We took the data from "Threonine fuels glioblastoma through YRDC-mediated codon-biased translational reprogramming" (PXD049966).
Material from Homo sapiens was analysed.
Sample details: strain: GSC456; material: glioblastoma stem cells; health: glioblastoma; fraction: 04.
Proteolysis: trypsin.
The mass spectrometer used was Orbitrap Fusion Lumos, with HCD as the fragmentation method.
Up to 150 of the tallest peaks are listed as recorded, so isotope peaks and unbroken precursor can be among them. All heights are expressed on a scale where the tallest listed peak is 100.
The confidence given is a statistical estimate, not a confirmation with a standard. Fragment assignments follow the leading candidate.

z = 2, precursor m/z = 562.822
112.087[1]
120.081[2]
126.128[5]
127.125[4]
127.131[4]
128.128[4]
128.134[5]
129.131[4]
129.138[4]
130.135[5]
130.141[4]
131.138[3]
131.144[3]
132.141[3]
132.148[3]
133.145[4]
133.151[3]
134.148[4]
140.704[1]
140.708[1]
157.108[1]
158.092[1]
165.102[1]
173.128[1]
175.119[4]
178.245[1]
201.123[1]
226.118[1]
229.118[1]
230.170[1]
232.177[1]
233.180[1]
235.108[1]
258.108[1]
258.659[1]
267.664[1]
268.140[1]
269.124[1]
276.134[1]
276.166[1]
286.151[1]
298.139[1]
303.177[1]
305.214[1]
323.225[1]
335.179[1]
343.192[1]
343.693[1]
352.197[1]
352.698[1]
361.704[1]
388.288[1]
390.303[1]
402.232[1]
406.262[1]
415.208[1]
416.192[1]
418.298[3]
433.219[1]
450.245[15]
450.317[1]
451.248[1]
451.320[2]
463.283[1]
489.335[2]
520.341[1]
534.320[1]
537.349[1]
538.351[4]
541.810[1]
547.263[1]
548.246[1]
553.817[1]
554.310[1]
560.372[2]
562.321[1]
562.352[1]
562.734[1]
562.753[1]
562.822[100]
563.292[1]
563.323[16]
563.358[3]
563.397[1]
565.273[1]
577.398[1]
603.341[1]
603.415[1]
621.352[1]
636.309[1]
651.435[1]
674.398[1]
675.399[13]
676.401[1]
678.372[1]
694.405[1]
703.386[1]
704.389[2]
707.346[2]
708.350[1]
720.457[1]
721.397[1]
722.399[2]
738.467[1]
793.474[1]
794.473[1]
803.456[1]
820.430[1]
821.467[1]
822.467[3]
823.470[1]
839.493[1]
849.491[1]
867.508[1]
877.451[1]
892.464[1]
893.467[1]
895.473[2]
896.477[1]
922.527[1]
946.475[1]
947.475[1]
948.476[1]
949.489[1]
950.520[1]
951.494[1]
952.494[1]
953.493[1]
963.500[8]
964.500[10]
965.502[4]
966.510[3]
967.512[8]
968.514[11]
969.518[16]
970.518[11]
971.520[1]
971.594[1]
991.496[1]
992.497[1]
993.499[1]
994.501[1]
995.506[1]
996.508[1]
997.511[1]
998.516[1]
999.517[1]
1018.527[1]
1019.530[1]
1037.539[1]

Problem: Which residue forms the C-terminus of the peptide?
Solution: That is arginine (R).

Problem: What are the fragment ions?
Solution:
- immonium R-NH3, 112.087
- immonium F, 120.081
- tag reporter, 126.128
- tag reporter, 127.125
- tag reporter, 127.131
- tag reporter, 128.128
- tag reporter, 128.134
- tag reporter, 129.131
- tag reporter, 129.138
- tag reporter, 130.135
- tag reporter, 130.141
- tag reporter, 131.138
- tag reporter, 131.144
- tag reporter, 132.141
- tag reporter, 132.148
- tag reporter, 133.145
- tag reporter, 133.151
- tag reporter, 134.148
- y1-H2O, 157.108
- y1-NH3, 158.092
- y1, 175.119
- int(AAD), 258.108
- y2-NH3, 286.151
- y2, 303.177
- cleaved tag, 305.214
- a1, 390.303
- b1, 418.298
- y3-NH3, 433.219
- y3, 450.245
- y3 M+1, 451.248
- b2, 489.335
- y4-H2O, 547.263
- y4-NH3, 548.246
- parent-H2O²⁺, 553.817
- parent-NH3²⁺, 554.310
- b3, 560.372
- parent²⁺, 562.822
- parent²⁺ M+1, 563.323
- y4, 565.273
- y5, 636.309
- b4, 675.399
- b4 M+1, 676.401
- y6, 707.346
- y6 M+1, 708.350
- a5, 794.473
- b5, 822.467
- b5 M+1, 823.470
- a6, 922.527
- b6, 950.520

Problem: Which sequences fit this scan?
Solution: (+304.21)-LAADFQR
ID confidence: firm
Could also be: none

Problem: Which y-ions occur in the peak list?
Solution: y1, y2, y3, y4, y5 and y6.

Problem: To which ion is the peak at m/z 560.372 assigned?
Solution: You are looking at b3 at m/z 560.372, which corresponds to the first 3 residues (LAA), charge 1+.